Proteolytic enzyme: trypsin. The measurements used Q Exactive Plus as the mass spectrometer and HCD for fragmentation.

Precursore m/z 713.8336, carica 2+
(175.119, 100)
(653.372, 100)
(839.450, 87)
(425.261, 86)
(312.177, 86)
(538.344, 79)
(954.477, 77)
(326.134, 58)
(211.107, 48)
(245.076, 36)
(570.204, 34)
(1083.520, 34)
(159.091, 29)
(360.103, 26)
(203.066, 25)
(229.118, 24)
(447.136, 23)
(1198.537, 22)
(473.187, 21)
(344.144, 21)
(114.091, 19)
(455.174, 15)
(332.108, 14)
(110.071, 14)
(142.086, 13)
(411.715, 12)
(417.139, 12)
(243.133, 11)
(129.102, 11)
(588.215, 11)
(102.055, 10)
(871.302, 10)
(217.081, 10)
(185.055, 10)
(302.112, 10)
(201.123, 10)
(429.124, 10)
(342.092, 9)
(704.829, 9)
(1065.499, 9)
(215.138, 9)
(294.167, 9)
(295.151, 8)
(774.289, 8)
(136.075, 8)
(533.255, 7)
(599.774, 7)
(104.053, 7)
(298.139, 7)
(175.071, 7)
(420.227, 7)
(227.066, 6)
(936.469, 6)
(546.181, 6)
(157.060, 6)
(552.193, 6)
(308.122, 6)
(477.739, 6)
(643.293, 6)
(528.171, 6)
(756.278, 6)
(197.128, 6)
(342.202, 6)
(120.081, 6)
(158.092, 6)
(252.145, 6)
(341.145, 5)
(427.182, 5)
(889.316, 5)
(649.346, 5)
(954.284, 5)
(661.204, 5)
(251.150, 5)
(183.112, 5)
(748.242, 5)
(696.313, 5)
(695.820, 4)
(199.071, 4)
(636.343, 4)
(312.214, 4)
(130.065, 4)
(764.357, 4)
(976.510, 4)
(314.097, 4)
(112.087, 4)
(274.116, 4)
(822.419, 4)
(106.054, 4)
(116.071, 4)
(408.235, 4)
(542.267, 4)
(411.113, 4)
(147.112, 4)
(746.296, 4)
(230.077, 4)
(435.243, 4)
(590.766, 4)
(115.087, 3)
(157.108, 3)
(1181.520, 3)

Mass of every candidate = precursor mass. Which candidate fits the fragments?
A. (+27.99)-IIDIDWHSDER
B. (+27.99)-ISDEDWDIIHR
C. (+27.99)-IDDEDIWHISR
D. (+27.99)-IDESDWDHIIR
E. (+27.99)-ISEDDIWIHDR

Option B. Totals of matched b and y ions: 3 for A, 21 for B, 3 for C, 13 for D and 12 for E.

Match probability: 90%
Fragment assignments: 175.119 = y1+, 653.372 = y5+, 839.450 = y6+, 425.261 = y3+, 312.177 = y2+, 538.344 = y4+, 954.477 = y7+, 326.134 = b3-H2O+, 211.107 = b2-H2O+, 245.076 = int DE, 570.204 = b5-H2O+, 1083.520 = y8+, 159.091 = imm. W, 360.103 = int DED, 203.066 = int SD, 229.118 = b2+, 447.136 = int SDED, 1198.537 = y9+, 473.187 = b4+, 344.144 = b3+, 114.091 = a1+, 455.174 = b4-H2O+, 332.108 = int SDE, 110.071 = imm. H, 142.086 = b1+, 411.715 = y6-NH3++, 417.139 = int DWD, 588.215 = b5+, 102.055 = imm. E, 871.302 = b7-H2O+, 217.081 = int DE-CO, 185.055 = int SD-H2O, 302.112 = int DW, 201.123 = a2+, 342.092 = int DED-H2O, 704.829 = p-H2O++, 294.167 = y2-H2O+, 295.151 = y2-NH3+, 774.289 = b6+, 533.255 = y8-H2O++, 599.774 = y9++, 175.071 = int SD-CO, 420.227 = y6++, 227.066 = int DE-H2O, 936.469 = y7-H2O+, 546.181 = int DEDW, 477.739 = y7++, 643.293 = y10++, 756.278 = b6-H2O+, 342.202 = int DII, 158.092 = y1-NH3+, 889.316 = b7+, 251.150 = int IH, 636.343 = y5-NH3+, 314.097 = int SDE-H2O, 112.087 = imm. R-NH3, 274.116 = int DW-CO, 822.419 = y6-NH3+, 408.235 = y3-NH3+, 542.267 = y8++, 746.296 = a6+, 590.766 = y9-H2O++, 157.108 = y1-H2O+, 1181.520 = y9-NH3+